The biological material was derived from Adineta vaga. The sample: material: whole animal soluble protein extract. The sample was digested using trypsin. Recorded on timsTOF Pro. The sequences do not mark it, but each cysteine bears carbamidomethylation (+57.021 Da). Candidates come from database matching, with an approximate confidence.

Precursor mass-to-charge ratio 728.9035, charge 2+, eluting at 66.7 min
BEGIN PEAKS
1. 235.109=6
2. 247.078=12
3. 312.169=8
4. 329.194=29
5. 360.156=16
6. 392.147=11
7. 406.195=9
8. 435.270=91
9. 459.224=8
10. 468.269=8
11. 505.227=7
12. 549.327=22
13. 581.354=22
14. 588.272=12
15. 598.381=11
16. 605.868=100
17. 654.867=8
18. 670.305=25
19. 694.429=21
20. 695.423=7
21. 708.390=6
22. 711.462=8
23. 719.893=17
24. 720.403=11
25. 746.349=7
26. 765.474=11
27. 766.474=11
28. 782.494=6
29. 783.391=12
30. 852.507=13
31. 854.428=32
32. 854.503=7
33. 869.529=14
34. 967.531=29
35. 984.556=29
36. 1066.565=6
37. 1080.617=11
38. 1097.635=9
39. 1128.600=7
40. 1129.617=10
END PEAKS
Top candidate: MDILDSALLRPGR [99%]
Modified residues: none
Molecular formula: C62H109N19O19S
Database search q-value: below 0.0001
Identified fragments: 247.078: b2 | 312.169: y3-NH3 | 329.194: y3 | 360.156: b3 | 435.270: y8^2+ | 468.269: y4-NH3 | 549.327: y10^2+ | 581.354: y5-NH3 | 588.272: b5 | 598.381: y5 | 605.868: y11^2+ | 654.867: y12-NH3^2+ | 694.429: y6-NH3 | 711.462: y6 | 719.893: precursor-H2O^2+ | 746.349: b7 | 765.474: y7-NH3 | 782.494: y7 | 852.507: y8-NH3 | 869.529: y8 | 967.531: y9-NH3 | 984.556: y9 | 1080.617: y10-NH3 | 1097.635: y10 | 1128.600: b10